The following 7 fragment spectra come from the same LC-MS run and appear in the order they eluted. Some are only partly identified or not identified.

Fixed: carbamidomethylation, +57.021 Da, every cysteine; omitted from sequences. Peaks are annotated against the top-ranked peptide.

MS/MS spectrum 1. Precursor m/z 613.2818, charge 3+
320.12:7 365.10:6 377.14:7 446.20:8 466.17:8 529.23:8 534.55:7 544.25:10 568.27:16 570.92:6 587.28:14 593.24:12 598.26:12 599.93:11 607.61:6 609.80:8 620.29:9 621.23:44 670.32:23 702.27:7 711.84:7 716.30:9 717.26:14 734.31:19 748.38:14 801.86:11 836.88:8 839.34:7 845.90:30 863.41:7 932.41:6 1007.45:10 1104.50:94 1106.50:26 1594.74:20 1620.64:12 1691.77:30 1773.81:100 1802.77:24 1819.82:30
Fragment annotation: int(DGF) 320.12, y11-NH3(2+) 544.25, int(PGDGFI) 587.28, a6 593.24, parent-NH3(3+) 607.61, y6 620.29, b6 621.23, b7-CH4SO 670.32, b7-H2O 716.30, b7 734.31, y7 748.38, y17-H2O(2+) 836.88, y17(2+) 845.90, y8 863.41, y9-H2O 932.41, y10 1007.45, y11 1104.50
Putative peptide: M[+15.9949]PGDGFIPGSDKGDTEAK (confidence 0.90)
Bond coverage: 7 of 17
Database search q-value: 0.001
Observed mass: 1836.824 Da

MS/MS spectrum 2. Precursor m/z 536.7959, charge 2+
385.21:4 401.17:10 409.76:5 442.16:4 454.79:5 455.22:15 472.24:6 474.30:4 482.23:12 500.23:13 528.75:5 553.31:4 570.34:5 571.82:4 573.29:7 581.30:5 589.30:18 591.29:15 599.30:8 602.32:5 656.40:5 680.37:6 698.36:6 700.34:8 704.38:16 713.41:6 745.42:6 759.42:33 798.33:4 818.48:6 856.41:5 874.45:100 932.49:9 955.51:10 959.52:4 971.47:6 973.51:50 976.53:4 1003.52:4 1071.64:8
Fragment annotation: int(VDGL) 385.21, int(DGLD) 401.17, y4 474.30, b6-H2O 581.30, b6 599.30, b7-H2O 680.37, b7 698.36, y7 759.42, y8 874.45, y9-H2O 955.51, y9 973.51
Putative peptide: VVDGLDVVEK (confidence 0.99)
Bond coverage: 5 of 9
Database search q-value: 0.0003
Observed mass: 1071.577 Da
Looks chimeric with: AADIISDEIK (2+), giving y5 591.29, y6 704.38, y8 932.49, y9 1003.52

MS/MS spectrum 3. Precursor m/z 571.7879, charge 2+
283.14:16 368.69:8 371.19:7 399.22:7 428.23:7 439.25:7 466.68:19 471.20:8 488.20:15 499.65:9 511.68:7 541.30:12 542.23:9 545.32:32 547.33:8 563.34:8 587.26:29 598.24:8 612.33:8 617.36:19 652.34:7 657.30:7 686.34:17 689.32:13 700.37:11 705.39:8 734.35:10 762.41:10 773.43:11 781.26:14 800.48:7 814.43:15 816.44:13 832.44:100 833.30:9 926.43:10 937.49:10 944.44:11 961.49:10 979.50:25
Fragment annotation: a2 283.14, int(AAEV) 371.19, y5 545.32, b5 598.24, y8-H2O 814.43, y8 832.44, y9-H2O 961.49, y9 979.50
Putative peptide: YFDTAAEVVK (confidence 0.90)
Bond coverage: 3 of 9
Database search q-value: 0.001
Observed mass: 1141.561 Da

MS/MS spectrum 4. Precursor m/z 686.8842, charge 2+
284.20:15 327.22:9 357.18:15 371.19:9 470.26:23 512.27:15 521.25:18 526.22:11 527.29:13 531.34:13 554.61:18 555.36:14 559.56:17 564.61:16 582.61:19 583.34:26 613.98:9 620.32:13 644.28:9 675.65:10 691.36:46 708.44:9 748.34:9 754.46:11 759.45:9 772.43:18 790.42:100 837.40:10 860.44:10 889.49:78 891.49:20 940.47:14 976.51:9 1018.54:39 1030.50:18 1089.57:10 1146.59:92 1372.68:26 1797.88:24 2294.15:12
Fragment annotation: b3 284.20, int(LGAE) 371.19, y5 521.25, b6 583.34, y6 620.32, y7 691.36, y8 790.42, y9 889.49, y10 1018.54, y11 1089.57, y12 1146.59
Putative peptide: LLGAEVVAVESGTK (confidence 0.99)
Bond coverage: 8 of 13
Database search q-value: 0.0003
Observed mass: 1371.754 Da

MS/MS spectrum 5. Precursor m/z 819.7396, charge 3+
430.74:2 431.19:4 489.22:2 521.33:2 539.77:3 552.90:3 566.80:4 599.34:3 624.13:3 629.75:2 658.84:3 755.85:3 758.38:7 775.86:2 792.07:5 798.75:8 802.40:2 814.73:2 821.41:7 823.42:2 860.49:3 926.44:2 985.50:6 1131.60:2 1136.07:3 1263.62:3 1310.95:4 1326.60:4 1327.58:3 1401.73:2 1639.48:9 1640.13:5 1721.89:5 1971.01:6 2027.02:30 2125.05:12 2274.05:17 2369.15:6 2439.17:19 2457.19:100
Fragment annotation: y8(2+) 430.74, b4 431.19, b14(2+) 755.85, y21(3+) 758.38, y8 860.49, y18(2+) 985.50, y11 1131.60, b12 1326.60, y16 1721.89, y19 2027.02, parent 2457.19
Putative peptide: SPM[+15.9949]VGTFYRSPSPSSPAFIEVGK (confidence 0.90)
Bond coverage: 7 of 22
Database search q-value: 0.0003
Observed mass: 2456.197 Da

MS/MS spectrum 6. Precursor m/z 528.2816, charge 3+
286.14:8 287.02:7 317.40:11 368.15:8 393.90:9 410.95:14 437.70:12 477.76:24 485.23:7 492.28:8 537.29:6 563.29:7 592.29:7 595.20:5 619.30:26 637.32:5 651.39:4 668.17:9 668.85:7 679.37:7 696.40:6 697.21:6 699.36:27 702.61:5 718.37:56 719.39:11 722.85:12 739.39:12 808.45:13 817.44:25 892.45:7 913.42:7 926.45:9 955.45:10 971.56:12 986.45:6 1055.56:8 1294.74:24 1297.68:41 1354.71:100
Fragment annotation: b3 286.14, int(ETH) 368.15, y8(2+) 477.76, y12-H2O(2+) 668.85, y9 1055.56, y11 1297.68, y12 1354.71
Putative peptide: DLGLETHVVEFAPR (confidence 0.75) / another sequence or form (confidence 0.25)
Observed mass: 1581.823 Da

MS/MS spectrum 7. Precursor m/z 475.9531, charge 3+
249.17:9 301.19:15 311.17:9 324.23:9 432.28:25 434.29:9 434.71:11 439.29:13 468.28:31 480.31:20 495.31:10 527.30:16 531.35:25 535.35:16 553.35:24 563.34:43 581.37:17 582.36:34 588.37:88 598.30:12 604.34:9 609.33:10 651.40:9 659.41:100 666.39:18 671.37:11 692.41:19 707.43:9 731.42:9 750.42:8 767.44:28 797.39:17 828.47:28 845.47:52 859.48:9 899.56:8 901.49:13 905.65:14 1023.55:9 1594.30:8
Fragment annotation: y3-H2O 301.19, int(LPL) 324.23, y4 432.28, b4 468.28, y5 531.35, b5 581.37, y6 588.37, y7 659.41, b6-NH3 750.42, b6 767.44, y8-NH3 828.47
Putative peptide: EKLPLWAGVLATK (confidence 0.99)
Bond coverage: 6 of 12
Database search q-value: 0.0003
Observed mass: 1424.837 Da

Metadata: Digestion of the proteins employed trypsin. The spectra were recorded on timsTOF Pro.